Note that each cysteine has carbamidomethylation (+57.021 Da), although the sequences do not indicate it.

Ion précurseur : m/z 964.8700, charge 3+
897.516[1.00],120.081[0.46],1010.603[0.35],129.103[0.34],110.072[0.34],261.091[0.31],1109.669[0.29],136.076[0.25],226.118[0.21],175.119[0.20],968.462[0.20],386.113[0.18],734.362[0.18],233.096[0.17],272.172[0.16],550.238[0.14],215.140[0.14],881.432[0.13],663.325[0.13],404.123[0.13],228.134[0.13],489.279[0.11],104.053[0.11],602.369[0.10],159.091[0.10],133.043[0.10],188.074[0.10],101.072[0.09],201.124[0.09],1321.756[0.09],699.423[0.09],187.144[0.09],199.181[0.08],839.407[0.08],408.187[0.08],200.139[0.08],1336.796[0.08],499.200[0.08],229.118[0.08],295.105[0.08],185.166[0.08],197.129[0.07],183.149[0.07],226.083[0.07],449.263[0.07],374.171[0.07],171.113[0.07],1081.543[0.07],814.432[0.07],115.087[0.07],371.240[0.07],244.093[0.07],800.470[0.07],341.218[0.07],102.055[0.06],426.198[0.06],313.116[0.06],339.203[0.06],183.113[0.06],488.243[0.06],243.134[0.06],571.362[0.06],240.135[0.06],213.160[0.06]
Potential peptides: {"ENCILNLLTEKEVNIVLPTQSIVPR": "firm, 99%"}
Modified residues: only the fixed ones
Precursor error: +3.2 ppm
Intensity explained: 39%
Taxon: Homo sapiens
Observed mass: 2891.588 Da
Residues the ladder does not order: E1-N2, I4-V13, N14-I15, S21-I22
Ion assignments: {"y1": 175.119, "y2": 272.172, "y3": 371.240, "y5": 571.362, "y6": 699.423, "y7": 800.470, "y8": 897.516, "y8²⁺": 449.263, "y9": 1010.603, "y10": 1109.669, "y12": 1336.796, "b2": 244.093, "b3": 404.123, "b2-H2O": 226.083, "b3-H2O": 386.113, "b4-H2O": 499.200, "b7-H2O": 839.407, "a1": 102.055, "int(ILN)": 341.218, "imm. Q": 101.072, "imm. C(cam)": 133.043}

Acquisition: The analysed material came from Homo sapiens. Sample details: strain: ZR-75-1; material: cultured breast cancer cells; health: breast carcinoma cell line; method: label-free LC-MS/MS, Q Exactive. Digestion enzyme: trypsin. Fragmentation was carried out by HCD.